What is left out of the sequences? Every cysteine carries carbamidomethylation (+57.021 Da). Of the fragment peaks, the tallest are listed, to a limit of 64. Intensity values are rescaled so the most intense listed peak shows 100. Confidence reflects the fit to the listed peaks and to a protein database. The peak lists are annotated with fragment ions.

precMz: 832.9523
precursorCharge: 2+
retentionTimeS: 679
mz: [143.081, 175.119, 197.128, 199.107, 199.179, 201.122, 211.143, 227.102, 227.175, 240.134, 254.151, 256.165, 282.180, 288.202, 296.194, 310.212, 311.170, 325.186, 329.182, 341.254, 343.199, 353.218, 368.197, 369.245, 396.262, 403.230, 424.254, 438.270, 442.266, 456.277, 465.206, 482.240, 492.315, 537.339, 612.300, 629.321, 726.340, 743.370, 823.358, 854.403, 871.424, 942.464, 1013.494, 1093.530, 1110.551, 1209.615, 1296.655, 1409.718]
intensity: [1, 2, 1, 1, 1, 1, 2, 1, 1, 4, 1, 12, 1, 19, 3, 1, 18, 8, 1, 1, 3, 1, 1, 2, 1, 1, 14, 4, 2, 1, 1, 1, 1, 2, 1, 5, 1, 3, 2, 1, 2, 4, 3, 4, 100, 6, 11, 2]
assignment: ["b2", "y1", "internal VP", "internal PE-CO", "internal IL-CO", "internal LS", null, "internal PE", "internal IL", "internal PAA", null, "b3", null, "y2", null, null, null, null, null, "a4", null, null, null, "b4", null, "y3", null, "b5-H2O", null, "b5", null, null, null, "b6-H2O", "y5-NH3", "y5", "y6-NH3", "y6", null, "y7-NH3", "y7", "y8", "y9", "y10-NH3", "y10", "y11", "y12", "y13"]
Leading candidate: AAILSVPAAQNPEDLR
Estimated probability: 0.99
Modified residues: none | Elemental formula: C72H121N21O24 | Monoisotopic mass: 1663.8893 Da | Explained intensity: 76% | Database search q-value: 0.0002 | Neutral mass: 1663.890 Da | Order not fixed by the main ion series: P12-E13

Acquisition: The enzyme used for digestion was trypsin. Instrument = Orbitrap Fusion Lumos.